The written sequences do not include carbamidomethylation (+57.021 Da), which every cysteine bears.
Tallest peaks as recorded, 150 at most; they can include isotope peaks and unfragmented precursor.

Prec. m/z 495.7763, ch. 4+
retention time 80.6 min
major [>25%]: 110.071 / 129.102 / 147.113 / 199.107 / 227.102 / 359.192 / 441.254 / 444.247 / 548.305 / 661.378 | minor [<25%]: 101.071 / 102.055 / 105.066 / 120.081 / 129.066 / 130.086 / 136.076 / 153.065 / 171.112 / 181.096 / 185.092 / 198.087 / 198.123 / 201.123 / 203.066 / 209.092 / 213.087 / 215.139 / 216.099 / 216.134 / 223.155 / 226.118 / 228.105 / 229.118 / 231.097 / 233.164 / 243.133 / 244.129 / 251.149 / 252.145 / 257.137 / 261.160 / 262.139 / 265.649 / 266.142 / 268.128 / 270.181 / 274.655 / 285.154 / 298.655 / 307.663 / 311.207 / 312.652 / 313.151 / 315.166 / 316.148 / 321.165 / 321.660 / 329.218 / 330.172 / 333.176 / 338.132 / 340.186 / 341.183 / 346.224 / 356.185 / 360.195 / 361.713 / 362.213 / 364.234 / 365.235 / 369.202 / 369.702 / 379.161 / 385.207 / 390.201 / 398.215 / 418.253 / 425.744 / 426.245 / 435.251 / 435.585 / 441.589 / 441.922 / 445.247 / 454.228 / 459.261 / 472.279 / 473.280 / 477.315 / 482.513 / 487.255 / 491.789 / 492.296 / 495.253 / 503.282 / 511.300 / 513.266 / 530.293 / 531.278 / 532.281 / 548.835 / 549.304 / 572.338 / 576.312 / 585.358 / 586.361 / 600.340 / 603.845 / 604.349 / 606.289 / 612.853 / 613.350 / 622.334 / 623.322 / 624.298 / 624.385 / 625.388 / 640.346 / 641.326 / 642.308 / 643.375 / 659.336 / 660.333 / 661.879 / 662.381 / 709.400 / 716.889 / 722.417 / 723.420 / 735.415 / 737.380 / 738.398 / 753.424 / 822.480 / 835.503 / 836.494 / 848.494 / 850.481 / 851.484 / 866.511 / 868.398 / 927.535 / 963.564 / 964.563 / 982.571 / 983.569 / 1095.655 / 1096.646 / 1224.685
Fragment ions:
m/z 147.113: y1
m/z 262.139: y2
m/z 359.192: y3
m/z 472.279: y4
m/z 585.358: y5
m/z 722.417: y6
m/z 361.713: y6 2+
m/z 835.503: y7
m/z 418.253: y7 2+
m/z 982.571: y8
m/z 491.789: y8 2+
m/z 1095.655: y9
m/z 1224.685: y10
m/z 612.853: y10 2+
m/z 661.378: y11 2+
m/z 441.254: y11 3+
m/z 216.134: b2
m/z 329.218: b3
m/z 444.247: b4
m/z 531.278: b5
m/z 266.142: b5 2+
m/z 659.336: b6
m/z 330.172: b6 2+
m/z 129.102: y1-H2O
m/z 130.086: y1-NH3
m/z 244.129: y2-H2O
m/z 341.183: y3-H2O
m/z 603.845: y10-H2O 2+
m/z 716.889: y12-NH3 2+
m/z 198.123: b2-H2O
m/z 199.107: b2-NH3
m/z 311.207: b3-H2O
m/z 513.266: b5-H2O
m/z 257.137: b5-H2O 2+
m/z 641.326: b6-H2O
m/z 642.308: b6-NH3
m/z 321.165: b6-H2O 2+
m/z 321.660: b6-NH3 2+
m/z 868.398: b8-NH3
m/z 503.282: a5
m/z 185.092: int(PD-CO)
m/z 198.087: int(SQ-H2O)
m/z 201.123: int(LD-CO)
m/z 203.066: int(DS)
m/z 209.092: int(PE-H2O)
m/z 213.087: int(PD)
m/z 215.139: int(EL-CO)
m/z 216.099: int(SQ)
m/z 223.155: int(IH-CO)
m/z 226.118: int(QP)
m/z 227.102: int(PE)
m/z 229.118: int(LD)
m/z 233.164: int(LF-CO)
m/z 243.133: int(EL)
m/z 251.149: int(IH)
m/z 261.160: int(LF)
m/z 313.151: int(SQP)
m/z 316.148: int(LDS)
m/z 340.186: int(PEL)
m/z 364.234: int(IHI)
m/z 390.201: int(ELF)
m/z 398.215: int(FIH)
m/z 477.315: int(IHII)
m/z 487.255: int(PELF)
m/z 511.300: int(LFIH)
m/z 600.340: int(PELFI)
m/z 101.071: imm(Q)
m/z 102.055: imm(E)
m/z 110.071: imm(H)
m/z 120.081: imm(F)
m/z 228.105: int(PE) isotope
m/z 360.195: y3 isotope
m/z 362.213: y6 2+ isotope
m/z 365.235: int(IHI) isotope
m/z 441.589: y11 3+ isotope
m/z 441.922: y11 3+ 2nd isotope
m/z 445.247: b4 isotope
m/z 473.280: y4 isotope
m/z 532.281: b5 isotope
m/z 586.361: y5 isotope
m/z 604.349: y10-H2O 2+ isotope
m/z 613.350: y10 2+ isotope
m/z 661.879: y11 2+ isotope
m/z 662.381: y11 2+ 2nd isotope
m/z 723.420: y6 isotope
m/z 983.569: y8 isotope
Sequence: SKLDSQPELFIHIIPDK
Chance of being right: 99%
PTMs: none
Formula: C91H146N22O27
Precursor error: +1.7 ppm
Share of listed intensity explained: 73%
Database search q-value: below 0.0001

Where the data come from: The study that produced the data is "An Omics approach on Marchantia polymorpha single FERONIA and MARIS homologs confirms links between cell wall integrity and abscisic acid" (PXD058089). The biological source of the sample is Marchantia polymorpha. Recorded for this sample: run type: fraction series; material: thallus with rhizoids; pooled conditions: Tak-1, Tak-2, Mpfer-1, Mpmri-1; extract: strong cation exchange fractionation; fraction: SCX fraction 8. Enzyme: trypsin. Spectra from Q Exactive Plus, fragmentation method HCD.